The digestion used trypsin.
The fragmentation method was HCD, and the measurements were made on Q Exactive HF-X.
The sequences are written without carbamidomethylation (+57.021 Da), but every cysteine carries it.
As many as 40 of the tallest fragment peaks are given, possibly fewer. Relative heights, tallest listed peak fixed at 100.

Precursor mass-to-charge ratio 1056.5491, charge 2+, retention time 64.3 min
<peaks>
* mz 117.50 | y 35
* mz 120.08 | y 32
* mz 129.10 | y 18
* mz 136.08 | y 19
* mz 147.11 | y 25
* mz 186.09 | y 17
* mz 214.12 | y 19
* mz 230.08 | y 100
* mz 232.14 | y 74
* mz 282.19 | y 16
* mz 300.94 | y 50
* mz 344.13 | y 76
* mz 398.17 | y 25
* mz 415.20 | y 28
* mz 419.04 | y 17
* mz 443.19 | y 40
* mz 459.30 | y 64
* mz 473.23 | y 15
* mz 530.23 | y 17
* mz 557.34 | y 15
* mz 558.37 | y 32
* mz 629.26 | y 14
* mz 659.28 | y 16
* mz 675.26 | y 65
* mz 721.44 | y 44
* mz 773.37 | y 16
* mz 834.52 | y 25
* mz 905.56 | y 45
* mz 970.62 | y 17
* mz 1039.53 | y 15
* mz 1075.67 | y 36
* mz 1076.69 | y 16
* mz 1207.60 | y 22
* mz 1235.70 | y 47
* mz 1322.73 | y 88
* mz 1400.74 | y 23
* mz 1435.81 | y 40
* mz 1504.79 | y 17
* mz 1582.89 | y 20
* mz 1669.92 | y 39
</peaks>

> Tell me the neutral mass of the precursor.
The calculation (m/z − 1.00728) × 2 returns 2111.084 Da.

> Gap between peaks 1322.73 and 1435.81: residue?
The separation is 113.08, consistent with leucine or isoleucine (L/I) at residue mass 113.08.

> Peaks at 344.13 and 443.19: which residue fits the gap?
The spacing comes out at 99.06. That corresponds to valine (V), residue mass 99.07.

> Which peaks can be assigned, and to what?
120.08 (Imm-F), 129.10 (y1-H2O), 136.08 (Imm-Y), 147.11 (y1), 214.12 (internal NV), 230.08 (b2), 344.13 (b3), 415.20 (a4), 443.19 (b4), 459.30 (y5), 530.23 (b5), 558.37 (y6), 659.28 (b6-H2O), 721.44 (y7), 834.52 (y8), 905.56 (y9), 1075.67 (y11), 1235.70 (y12), 1322.73 (y13), 1435.81 (y14), 1582.89 (y15), 1669.92 (y16)

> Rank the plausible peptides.
NDNVSFLSCGIALYVGGVVK (prob. 0.90)

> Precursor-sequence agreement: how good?
Since the calculated m/z is 1056.5433, the error works out to +5.5 ppm.